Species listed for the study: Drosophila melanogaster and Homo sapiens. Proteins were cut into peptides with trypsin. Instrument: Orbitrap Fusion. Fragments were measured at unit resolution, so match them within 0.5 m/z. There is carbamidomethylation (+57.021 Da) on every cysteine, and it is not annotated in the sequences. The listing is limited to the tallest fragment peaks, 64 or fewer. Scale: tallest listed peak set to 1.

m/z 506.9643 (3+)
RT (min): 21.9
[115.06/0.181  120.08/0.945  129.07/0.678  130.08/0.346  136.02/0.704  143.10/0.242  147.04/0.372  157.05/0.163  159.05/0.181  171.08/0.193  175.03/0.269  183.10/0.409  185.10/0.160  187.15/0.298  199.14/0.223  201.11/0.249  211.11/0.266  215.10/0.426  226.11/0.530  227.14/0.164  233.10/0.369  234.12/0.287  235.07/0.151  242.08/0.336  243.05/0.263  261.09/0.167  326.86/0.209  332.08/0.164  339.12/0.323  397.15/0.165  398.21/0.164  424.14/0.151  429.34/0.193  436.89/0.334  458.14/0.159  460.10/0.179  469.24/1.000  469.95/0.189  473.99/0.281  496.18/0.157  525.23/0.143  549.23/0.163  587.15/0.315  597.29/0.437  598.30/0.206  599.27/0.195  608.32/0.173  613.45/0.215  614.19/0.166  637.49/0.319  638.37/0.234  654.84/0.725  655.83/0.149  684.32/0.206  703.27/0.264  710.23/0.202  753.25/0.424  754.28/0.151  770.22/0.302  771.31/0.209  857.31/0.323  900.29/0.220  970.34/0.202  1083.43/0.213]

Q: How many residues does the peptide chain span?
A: Its length is 13 residues.

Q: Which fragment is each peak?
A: 120.08: immonium F | 129.07: y1-H2O | 147.04: y1 | 183.10: a2 | 211.11: b2 | 332.08: y3 | 429.34: y7++ | 436.89: y11+++ | 460.10: y4 | 469.24: y12+++ | 549.23: b5 | 597.29: y5 | 598.30: y5 isotope | 654.84: y11++ | 703.27: y12++ | 710.23: y6 | 857.31: y7 | 970.34: y8 | 1083.43: y9

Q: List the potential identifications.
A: {"LPPQLLFIHQGQK": "99%"}